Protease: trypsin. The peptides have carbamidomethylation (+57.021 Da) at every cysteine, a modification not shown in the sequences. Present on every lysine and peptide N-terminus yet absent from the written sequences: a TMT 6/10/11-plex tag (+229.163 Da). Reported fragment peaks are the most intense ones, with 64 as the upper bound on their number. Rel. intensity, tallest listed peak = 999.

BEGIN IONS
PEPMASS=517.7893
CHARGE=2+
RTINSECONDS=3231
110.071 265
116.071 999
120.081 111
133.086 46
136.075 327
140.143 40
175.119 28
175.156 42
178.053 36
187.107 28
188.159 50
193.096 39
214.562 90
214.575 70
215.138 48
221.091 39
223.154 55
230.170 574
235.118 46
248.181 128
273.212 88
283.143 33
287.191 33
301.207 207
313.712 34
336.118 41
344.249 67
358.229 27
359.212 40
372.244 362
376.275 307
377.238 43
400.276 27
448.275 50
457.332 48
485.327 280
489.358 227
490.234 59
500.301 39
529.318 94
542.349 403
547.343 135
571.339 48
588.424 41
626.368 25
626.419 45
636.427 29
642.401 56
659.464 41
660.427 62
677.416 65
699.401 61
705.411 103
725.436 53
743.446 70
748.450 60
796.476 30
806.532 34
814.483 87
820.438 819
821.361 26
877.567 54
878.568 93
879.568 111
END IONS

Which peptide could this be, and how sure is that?
AALGYDVP (confidence 99%)

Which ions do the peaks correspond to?
| m/z | ion |
|---|---|
| 116.071 | y1+ |
| 136.075 | imm Y |
| 193.096 | int. GY-CO |
| 215.138 | y2+ |
| 221.091 | int. GY |
| 230.170 | whole tag |
| 273.212 | a1+ |
| 301.207 | b1+ |
| 336.118 | int. GYD |
| 344.249 | a2+ |
| 372.244 | b2+ |
| 457.332 | a3+ |
| 485.327 | b3+ |
| 542.349 | b4+ |
| 677.416 | a5+ |
| 705.411 | b5+ |
| 820.438 | b6+ |

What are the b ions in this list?
b1, b2, b3, b4, b5 and b6.

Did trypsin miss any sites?
Count: 0.